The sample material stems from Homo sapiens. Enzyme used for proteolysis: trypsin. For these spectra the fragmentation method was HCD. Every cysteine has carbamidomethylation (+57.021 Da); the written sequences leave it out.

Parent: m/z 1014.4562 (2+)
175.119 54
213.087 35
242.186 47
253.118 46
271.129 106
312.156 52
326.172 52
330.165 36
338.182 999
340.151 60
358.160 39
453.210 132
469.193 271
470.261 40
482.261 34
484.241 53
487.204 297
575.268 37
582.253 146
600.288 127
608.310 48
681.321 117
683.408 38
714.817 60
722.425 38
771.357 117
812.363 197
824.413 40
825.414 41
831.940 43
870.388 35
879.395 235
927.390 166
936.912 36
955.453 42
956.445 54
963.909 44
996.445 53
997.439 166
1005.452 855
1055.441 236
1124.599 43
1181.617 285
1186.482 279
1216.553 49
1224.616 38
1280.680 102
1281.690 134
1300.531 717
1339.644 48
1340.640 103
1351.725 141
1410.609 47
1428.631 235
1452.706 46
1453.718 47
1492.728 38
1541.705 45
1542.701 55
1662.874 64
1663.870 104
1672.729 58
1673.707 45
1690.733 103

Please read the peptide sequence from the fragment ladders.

The precursor at m/z 1014.4562, charge 2+, has a neutral mass of 2026.898 Da.

Reading from the C-terminal end, the y series starts at water plus a proton (19.018):
y1 175.119: +156.101 = R
y2 338.182: +163.063 = Y
y3 453.210: +115.028 = D
y4 582.253: +129.043 = E
y5 681.321: +99.068 = V
y6 812.363: +131.042 = M
y7 927.390: +115.027 = D
y8 1055.441: +128.051 = Q
y9 1186.482: +131.041 = M
y10 1300.531: +114.049 = N
y11 1428.631: +128.100 = K
y12 1541.705: +113.074 = L/I
Between the last y ion and the whole peptide (MH+): 486.20 = a stretch of undetermined residues

In the b series, reading runs from the N-terminus and begins at a proton (1.007):
b? 271.129: +270.122 = a stretch of undetermined residues
b? 358.160: +87.031 = S
b? 487.204: +129.044 = E
b? 600.288: +113.084 = L/I
b? 1216.553: +616.265 = a stretch of undetermined residues
b? 1690.733: +474.180 = a stretch of undetermined residues
Interval from the last b ion to the full peptide (MH+ less H2O): 319.16 = a gap that fits R + Y (order open)

Sequence with mass gaps: [gap 270.122]SELKNMQDMVEDYR. L stands for leucine or isoleucine, which have the same mass.

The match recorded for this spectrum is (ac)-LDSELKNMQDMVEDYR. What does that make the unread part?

Gap 270.122 -> (ac)-LD (270.122)
The whole peptide comes to 2026.898 Da, against 2026.898 measured.

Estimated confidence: secure, 99%
Fragment annotation: [(175.12, "y1+"), (242.19, "internal-LK"), (253.12, "b2-H2O+"), (271.13, "b2+"), (330.17, "a3+"), (338.18, "y2+"), (340.15, "b3-H2O+"), (358.16, "b3+"), (453.21, "y3+"), (469.19, "b4-H2O+"), (487.20, "b4+"), (582.25, "y4+"), (600.29, "b5+"), (681.32, "y5+"), (714.82, "y11++"), (771.36, "y12++"), (812.36, "y6+"), (824.41, "b7-H2O+"), (825.41, "b7-H2O+ isotope"), (870.39, "y14-H2O++"), (879.40, "y14++"), (927.39, "y7+"), (936.91, "y15++"), (955.45, "b8-H2O+"), (956.45, "b8-NH3+"), (1005.45, "parent-H2O++"), (1055.44, "y8+"), (1186.48, "y9+"), (1216.55, "b10+"), (1300.53, "y10+"), (1410.61, "y11-H2O+"), (1428.63, "y11+"), (1541.71, "y12+"), (1542.70, "y12+ isotope"), (1672.73, "b14-H2O+"), (1673.71, "b14-NH3+"), (1690.73, "b14+")]